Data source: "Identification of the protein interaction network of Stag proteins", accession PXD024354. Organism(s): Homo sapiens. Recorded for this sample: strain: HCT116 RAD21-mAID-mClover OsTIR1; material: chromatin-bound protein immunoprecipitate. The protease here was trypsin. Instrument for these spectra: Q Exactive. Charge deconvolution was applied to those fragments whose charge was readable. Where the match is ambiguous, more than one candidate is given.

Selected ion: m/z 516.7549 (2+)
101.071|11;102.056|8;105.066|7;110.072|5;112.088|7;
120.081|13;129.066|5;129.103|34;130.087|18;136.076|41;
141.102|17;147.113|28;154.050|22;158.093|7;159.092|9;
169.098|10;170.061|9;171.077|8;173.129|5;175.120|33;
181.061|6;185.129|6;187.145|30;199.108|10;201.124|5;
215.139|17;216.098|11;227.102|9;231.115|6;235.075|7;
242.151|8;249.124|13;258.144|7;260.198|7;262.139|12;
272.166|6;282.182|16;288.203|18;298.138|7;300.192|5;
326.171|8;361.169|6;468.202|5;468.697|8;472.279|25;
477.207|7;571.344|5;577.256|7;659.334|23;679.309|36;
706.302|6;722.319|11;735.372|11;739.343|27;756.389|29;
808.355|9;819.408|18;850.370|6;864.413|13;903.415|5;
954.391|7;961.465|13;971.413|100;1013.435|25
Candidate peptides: {"APEMTNELK": "90%"}
Mods: none
Chemical formula: C43H73N11O16S
Calculated mass: 1031.4957 Da
Error: -0.5 ppm
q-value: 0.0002
Precursor neutral mass: 1031.495 Da
Order not shown by the fragments: M4-E7
Labelled peaks:
  102.056 Imm-E
  129.103 y(1)-H2O+
  130.087 y(1)-NH3+
  141.102 a(2)+
  147.113 y(1)+
  169.098 b(2)+
  260.198 y(2)+
  298.138 b(3)+
  735.372 y(6)+
  864.413 y(7)+
  961.465 y(8)+